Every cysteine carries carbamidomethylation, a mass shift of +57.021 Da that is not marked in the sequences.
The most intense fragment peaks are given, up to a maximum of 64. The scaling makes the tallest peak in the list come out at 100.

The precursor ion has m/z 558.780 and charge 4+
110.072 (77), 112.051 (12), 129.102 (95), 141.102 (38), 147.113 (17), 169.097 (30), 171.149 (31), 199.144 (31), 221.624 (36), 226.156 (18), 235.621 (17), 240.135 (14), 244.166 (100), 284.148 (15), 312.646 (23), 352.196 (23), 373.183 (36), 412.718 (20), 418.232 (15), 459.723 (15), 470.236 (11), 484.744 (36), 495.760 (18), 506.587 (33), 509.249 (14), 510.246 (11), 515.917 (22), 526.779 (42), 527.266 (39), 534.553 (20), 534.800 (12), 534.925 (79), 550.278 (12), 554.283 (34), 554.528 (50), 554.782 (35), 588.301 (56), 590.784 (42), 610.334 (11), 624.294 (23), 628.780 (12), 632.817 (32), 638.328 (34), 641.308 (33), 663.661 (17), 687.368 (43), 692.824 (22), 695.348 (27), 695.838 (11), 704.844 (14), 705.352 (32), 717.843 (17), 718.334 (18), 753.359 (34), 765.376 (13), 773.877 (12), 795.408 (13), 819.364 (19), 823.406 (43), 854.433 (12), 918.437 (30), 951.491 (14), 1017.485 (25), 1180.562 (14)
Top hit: RESPPAGQKTPDSGHVSQEPK
Estimated confidence: 99%
Mods: none
Molecular formula: C93H150N30O34
Calculated mass: 2231.0931 Da
Explained intensity: 61%
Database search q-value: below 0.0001
Protein's organism: Homo sapiens
Order taken from the database: R1-S3, P11-D12, S13-G14, S17-E19
Identified fragments: 110.072 [imm. H], 129.102 [y1-18], 141.102 [int(PA-28)], 147.113 [y1], 169.097 [int(PA)], 226.156 [y2-18], 235.621 [b4^2], 244.166 [y2], 284.148 [b5^2], 373.183 [b3], 412.718 [y7^2], 470.236 [b4], 484.744 [y9^2], 515.917 [b15^3], 526.779 [b10^2], 554.283 [precursor-18^4], 554.528 [precursor-17^4], 554.782 [precursor-17^4 iso1], 588.301 [y5], 590.784 [y11^2], 610.334 [a6], 632.817 [b12^2], 638.328 [b6], 641.308 [y12^2], 687.368 [y6], 695.348 [b7], 695.838 [b14-18^2], 704.844 [b14^2], 705.352 [y13^2], 795.408 [a8], 823.406 [b8], 1180.562 [y11]

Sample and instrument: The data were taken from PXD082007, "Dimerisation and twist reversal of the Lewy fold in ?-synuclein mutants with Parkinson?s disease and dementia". Organism: Homo sapiens. Sample conditions: material: brain; extract: sarkosyl-insoluble fraction; clinical group: Parkinson's disease; method: label-free LC-MS/MS, Q Exactive Plus. Protease used: trypsin. The fragmentation method was HCD.